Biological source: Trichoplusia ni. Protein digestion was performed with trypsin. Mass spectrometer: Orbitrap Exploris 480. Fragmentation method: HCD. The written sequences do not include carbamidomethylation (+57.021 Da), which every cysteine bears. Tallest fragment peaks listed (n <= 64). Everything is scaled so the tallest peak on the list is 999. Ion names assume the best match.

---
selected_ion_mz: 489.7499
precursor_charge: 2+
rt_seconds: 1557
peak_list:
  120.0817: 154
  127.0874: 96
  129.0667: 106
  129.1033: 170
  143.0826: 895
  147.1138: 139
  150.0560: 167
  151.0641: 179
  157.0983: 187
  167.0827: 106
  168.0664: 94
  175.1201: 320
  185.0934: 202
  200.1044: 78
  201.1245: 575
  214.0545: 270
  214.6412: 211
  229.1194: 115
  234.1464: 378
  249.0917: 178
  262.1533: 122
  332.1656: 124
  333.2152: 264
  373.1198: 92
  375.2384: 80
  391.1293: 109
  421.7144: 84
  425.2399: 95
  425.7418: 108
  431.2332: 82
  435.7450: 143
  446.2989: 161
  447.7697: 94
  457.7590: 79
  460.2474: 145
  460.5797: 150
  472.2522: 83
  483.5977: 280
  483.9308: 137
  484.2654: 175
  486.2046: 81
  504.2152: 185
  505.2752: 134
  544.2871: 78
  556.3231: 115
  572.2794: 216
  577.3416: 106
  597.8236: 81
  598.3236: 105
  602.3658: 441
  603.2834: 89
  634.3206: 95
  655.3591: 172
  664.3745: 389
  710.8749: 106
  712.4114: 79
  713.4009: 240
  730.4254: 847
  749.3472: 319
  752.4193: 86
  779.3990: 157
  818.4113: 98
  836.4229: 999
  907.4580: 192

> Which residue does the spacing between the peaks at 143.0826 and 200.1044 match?
Between the peaks lies a gap of 57.0218, matching glycine (G), for which the residue mass is 57.0215.

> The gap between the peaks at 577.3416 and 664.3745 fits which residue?
Delta = 87.0329; match: serine (S) (residue mass 87.0320).

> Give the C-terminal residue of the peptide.
K = lysine.

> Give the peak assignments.
129.1033: y1-H2O
143.0826: b2
147.1138: y1
200.1044: b3
234.1464: y2
332.1656: SML internal
333.2152: y3
391.1293: GDSM internal
431.2332: SMLV internal
446.2989: y4
577.3416: y5
664.3745: y6
779.3990: y7
818.4113: y8-H2O
836.4229: y8
907.4580: y9

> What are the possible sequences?
1. AAGDSMLVSK [very strong]

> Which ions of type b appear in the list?
b2 and b3.

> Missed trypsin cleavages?
Zero.